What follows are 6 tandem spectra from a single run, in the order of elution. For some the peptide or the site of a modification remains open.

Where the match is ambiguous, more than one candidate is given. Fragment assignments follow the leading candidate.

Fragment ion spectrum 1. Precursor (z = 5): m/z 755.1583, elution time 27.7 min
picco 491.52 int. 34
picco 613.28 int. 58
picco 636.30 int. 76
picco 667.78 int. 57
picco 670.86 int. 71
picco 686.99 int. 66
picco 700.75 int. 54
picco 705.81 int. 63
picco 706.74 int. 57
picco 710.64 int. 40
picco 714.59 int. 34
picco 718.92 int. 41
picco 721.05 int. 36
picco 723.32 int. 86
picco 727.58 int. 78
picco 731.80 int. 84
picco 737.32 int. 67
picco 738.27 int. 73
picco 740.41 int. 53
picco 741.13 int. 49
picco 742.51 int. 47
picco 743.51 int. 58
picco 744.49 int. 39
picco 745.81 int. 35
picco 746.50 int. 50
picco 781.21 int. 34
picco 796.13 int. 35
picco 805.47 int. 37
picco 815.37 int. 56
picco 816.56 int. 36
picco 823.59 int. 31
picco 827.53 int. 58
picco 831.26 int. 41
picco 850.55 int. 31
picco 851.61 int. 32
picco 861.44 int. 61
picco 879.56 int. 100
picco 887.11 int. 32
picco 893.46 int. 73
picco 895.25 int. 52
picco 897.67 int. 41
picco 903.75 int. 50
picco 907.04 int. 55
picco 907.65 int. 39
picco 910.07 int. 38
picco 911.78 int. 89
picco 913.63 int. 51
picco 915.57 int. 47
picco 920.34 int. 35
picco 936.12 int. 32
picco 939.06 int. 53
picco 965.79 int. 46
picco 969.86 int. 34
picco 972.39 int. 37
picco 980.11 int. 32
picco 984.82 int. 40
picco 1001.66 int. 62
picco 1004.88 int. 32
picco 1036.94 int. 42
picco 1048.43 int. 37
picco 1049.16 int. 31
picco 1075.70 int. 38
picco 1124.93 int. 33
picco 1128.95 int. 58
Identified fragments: nothing assigned
Putative IDs: no peptide assigned

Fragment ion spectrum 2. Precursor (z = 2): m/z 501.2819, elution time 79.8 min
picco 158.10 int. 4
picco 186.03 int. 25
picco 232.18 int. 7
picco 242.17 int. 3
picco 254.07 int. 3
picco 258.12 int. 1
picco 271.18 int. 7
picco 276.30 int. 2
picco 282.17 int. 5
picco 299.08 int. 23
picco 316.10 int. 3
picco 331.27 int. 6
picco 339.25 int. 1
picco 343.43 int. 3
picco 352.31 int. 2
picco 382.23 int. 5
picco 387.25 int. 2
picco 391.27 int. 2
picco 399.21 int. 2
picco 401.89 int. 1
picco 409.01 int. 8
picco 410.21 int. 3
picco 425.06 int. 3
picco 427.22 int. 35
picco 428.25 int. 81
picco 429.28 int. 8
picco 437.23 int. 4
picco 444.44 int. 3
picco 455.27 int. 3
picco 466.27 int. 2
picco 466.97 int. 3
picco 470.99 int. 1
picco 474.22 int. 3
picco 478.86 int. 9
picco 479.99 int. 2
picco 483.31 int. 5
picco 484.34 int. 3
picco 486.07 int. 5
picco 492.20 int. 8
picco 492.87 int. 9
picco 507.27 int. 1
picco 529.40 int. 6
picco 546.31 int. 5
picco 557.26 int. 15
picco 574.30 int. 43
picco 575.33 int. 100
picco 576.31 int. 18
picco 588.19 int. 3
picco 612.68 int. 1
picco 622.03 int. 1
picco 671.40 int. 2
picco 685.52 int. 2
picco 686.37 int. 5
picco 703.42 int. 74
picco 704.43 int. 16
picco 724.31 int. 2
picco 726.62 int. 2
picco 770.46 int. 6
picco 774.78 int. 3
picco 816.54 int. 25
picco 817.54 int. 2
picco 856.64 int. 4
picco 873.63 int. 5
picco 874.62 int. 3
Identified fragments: y1-NH3+ (158.10), a3+ (271.18), b3-NH3+ (282.17), b3+ (299.08), y3+ (331.27), y6++ (352.31), a4+ (399.21), b4+ (427.22), y4+ (428.25), y4+ iso1 (429.28), precursor-H2O++ (492.20), a5+ (546.31), b5-NH3+ (557.26), b5+ (574.30), y5+ (575.33), y5+ iso1 (576.31), b6+ (671.40), y6-NH3+ (686.37), y6+ (703.42), y6+ iso1 (704.43)
Putative IDs:
  (ac)-AANKFPGVR (tentative)
  (ac)-AAKNFPGVR (doubtful)

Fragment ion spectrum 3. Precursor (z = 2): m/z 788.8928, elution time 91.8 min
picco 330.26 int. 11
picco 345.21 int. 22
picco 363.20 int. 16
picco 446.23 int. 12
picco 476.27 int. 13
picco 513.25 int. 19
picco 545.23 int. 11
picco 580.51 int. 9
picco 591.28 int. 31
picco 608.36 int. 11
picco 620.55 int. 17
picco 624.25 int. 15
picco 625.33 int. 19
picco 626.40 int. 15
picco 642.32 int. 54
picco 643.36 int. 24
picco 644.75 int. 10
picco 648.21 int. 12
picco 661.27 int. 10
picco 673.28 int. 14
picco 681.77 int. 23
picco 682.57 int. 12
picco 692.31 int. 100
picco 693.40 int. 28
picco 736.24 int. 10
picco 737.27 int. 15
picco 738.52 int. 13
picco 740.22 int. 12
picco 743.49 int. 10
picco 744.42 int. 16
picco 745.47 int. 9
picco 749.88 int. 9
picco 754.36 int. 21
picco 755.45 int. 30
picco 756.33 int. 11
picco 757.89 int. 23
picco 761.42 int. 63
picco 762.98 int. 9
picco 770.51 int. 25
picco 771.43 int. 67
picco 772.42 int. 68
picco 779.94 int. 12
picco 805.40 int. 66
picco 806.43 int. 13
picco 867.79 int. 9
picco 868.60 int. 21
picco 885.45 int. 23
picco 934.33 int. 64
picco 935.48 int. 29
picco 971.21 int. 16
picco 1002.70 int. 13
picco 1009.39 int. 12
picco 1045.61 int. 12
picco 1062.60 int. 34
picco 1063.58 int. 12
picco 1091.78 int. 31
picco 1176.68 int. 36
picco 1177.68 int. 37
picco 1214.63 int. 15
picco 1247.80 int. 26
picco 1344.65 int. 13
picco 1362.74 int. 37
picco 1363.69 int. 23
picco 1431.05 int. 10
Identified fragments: nothing assigned
Putative IDs: no confident match

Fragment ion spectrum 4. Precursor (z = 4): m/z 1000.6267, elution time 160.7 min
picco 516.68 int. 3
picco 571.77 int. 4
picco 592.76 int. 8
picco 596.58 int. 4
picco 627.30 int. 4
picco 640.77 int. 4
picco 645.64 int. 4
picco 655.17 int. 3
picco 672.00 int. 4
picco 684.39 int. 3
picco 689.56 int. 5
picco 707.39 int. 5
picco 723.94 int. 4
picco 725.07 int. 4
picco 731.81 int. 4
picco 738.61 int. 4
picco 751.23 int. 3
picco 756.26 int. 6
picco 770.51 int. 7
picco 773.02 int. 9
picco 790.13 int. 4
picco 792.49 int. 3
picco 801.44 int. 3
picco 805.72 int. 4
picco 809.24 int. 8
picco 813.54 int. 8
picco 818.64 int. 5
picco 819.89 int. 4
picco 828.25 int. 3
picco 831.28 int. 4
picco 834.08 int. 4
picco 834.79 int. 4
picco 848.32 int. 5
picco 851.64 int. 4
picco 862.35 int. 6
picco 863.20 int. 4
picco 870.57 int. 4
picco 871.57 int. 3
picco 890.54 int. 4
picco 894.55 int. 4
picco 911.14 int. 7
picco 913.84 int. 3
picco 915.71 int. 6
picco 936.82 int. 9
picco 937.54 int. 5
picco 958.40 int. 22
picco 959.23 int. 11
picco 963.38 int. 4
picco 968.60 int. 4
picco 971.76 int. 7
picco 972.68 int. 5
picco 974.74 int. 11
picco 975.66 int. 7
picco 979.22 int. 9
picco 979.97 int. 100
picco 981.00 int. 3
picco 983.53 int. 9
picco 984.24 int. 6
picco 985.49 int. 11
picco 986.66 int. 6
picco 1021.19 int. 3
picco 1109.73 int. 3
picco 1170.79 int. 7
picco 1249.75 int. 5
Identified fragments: nothing assigned
Putative IDs: unassigned

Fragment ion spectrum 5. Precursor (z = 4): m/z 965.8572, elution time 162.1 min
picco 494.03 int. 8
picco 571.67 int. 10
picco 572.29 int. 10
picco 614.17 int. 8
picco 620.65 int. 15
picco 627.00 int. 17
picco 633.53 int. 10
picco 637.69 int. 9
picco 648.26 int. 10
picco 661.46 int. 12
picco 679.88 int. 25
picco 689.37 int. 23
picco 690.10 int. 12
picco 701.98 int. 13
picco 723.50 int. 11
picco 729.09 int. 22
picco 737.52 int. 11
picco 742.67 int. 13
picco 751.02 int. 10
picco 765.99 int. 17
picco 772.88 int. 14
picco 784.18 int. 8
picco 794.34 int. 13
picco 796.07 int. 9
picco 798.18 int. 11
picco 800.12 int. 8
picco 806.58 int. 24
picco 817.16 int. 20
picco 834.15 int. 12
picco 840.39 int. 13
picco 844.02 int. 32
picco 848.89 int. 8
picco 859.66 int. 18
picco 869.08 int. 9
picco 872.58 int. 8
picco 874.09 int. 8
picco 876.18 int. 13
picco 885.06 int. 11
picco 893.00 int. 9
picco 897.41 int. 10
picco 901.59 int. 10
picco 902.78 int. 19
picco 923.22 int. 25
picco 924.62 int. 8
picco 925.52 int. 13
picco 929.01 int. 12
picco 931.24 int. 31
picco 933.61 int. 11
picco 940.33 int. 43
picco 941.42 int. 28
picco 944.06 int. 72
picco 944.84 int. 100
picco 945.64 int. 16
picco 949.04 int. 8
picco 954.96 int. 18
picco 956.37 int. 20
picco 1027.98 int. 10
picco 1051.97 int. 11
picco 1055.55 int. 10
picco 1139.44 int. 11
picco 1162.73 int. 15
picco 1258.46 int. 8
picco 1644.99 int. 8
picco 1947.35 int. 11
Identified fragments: nothing assigned
Putative IDs: no confident match

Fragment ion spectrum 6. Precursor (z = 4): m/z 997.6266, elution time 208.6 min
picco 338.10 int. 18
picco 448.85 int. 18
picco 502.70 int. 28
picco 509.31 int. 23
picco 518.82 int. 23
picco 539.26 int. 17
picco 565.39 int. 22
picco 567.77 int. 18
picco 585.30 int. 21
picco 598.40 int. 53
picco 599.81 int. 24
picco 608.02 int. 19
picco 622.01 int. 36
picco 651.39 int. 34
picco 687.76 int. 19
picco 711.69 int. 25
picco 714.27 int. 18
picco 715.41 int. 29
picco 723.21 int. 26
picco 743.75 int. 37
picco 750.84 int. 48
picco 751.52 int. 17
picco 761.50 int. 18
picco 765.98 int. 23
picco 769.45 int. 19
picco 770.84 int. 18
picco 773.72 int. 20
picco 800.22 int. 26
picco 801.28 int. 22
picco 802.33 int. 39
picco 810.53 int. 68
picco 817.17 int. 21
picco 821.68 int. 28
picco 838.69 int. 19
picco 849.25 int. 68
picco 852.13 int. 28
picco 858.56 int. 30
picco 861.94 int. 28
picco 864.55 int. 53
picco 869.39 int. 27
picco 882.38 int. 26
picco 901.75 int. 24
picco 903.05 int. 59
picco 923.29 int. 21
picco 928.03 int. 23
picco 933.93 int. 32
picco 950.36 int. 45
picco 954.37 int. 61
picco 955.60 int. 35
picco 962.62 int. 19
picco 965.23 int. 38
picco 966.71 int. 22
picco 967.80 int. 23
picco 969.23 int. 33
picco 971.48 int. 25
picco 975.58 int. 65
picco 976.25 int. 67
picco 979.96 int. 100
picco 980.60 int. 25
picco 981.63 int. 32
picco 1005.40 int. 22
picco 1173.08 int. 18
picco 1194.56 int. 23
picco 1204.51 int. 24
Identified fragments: nothing assigned
Putative IDs: unidentified

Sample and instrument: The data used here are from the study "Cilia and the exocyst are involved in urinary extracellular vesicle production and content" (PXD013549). Organism: Canis lupus familiaris. Cleaved with trypsin. The mass spectrometer used for acquisition was LTQ Orbitrap Elite. Expect fragment mass errors of up to 0.5 m/z.